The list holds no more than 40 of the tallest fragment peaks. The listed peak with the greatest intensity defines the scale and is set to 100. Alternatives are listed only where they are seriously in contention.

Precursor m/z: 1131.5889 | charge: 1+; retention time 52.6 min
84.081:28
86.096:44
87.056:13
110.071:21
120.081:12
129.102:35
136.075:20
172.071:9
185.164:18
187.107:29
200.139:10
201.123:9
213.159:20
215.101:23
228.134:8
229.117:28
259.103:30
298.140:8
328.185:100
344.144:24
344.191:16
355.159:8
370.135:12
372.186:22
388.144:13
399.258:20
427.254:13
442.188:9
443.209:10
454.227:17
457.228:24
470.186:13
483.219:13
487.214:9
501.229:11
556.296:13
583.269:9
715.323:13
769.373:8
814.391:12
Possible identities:
1. VLDVESGNISV [99%]
Modified residues: none
Molecular formula: C48H82N12O19
Precursor error: -0.3 ppm
Share of listed intensity explained: 52%
Cleavages seen: 5 of 10
From protein: Acylamino-acid-releasing enzyme (APEH, P13798)
Residues: 226-236
Protein's organism: Homo sapiens
Observed mass: 1130.582 Da
Residues the ladder does not order: V1-L2, S6-N8, I9-V11
Fragment matches:
213.16 → b2
328.19 → b3
427.25 → b4
556.30 → b5
814.39 → b8
187.11 → y2-18
185.16 → a2
399.26 → a4
259.10 → int(SGN)
344.14 → int(DVE)
372.19 → int(SGNI)
388.14 → int(ESGN)
457.23 → int(LDVE)
86.10 → L/I immonium
87.06 → N immonium

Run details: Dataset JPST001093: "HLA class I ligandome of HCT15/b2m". The origin of the sample is Homo sapiens. Immunopeptidomics study profiling the HLA class I ligandome (peptides presented by HLA class I) of the colorectal cancer cell line HCT15 carrying beta-2-microglobulin (HCT15/b2m). HLA class I complexes were immunoprecipitated with the W6/32 antibody and the eluted peptides analysed by LC-MS/MS; a single run is deposited. Keep in mind that nobody digested this sample with a protease before measuring it. Instrument for these spectra: Q Exactive.